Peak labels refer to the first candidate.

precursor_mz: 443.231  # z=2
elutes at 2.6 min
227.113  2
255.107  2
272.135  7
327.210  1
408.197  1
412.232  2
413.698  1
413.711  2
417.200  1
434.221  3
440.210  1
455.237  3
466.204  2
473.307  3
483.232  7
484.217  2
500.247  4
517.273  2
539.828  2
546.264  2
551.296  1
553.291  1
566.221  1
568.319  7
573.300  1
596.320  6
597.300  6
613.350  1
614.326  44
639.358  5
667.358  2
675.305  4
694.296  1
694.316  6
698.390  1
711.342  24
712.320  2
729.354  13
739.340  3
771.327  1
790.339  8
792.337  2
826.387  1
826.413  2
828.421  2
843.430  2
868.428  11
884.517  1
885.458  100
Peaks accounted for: 255.107 [b2-NH3]; 272.135 [b2]; 434.221 [p-H2O++]; 455.237 [a4]; 466.204 [b4-NH3]; 483.232 [b4]; 500.247 [y4-NH3]; 517.273 [y4]; 568.319 [a5]; 596.320 [b5]; 597.300 [y5-NH3]; 614.326 [y5]; 694.316 [b6-NH3]; 711.342 [b6]; 712.320 [y6-NH3]; 729.354 [y6]; 885.458 [p]
Top hit: RDPNIDR
Chance of being right: 80%
Other contenders: RDPNLDR 20%
The I/L forms fit the peaks equally well.
Measured neutral mass: 884.447 Da

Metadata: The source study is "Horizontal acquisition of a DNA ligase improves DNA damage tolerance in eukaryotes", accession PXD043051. Material from Adineta vaga was analysed. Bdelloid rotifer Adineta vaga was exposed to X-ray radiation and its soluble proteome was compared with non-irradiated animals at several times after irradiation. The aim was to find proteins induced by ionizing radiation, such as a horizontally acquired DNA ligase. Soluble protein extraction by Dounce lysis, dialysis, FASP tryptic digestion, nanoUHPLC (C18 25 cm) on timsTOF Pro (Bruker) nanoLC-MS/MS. Sample details: material: whole animal soluble protein extract. Proteolytic enzyme: trypsin. The mass spectrometer used for acquisition was timsTOF Pro.